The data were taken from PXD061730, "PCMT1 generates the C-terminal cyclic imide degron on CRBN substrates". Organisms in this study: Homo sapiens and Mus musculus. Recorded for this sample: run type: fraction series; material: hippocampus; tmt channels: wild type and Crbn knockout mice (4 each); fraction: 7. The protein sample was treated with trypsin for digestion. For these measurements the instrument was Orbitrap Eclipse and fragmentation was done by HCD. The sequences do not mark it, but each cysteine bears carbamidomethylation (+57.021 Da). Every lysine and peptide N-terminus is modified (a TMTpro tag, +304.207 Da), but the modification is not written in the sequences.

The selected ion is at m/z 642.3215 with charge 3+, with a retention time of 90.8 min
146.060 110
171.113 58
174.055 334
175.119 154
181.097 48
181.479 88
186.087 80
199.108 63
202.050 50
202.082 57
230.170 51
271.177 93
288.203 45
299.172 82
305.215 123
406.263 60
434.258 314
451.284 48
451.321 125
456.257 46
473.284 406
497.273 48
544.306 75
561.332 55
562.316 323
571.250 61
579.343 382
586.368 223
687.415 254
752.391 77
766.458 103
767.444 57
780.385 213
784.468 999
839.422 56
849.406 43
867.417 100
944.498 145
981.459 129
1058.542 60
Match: EQW[+31.9898]SNCPTIGQIR (prob. 90%)
Modifications: dioxidation on W3
Formula: C75[13C]7H130N22[15N]2O27S
Theoretical neutral mass: 1923.9434 Da
Precursor mass error: -0.4 ppm
Matched intensity: 78%
Bonds covered: 11 of 12
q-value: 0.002
Source protein: Cathepsin B (Ctsb, P10605)
Protein positions: 88-100
Organism: Mus musculus
Peak assignments:
146.060 110 ?
171.113 58 internal IG
174.055 334 ?
175.119 154 y1
181.097 48 internal PT-H2O
181.479 88 ?
186.087 80 internal GQ
199.108 63 internal PT
202.050 50 ?
202.082 57 internal SN
230.170 51 ?
271.177 93 y2-NH3
288.203 45 y2
299.172 82 internal IGQ
305.215 123 intact tag
406.263 60 a1
434.258 314 b1
451.284 48 ?
451.321 125 ?
456.257 46 y4-NH3
473.284 406 y4
497.273 48 internal PTIGQ
544.306 75 b2-H2O
561.332 55 ?
562.316 323 b2
571.250 61 ?
579.343 382 ?
586.368 223 y5
687.415 254 y6
752.391 77 a3
766.458 103 y7-H2O
767.444 57 y7-NH3
780.385 213 b3
784.468 999 y7
839.422 56 a4
849.406 43 b4-H2O
867.417 100 b4
944.498 145 y8
981.459 129 b5
1058.542 60 y9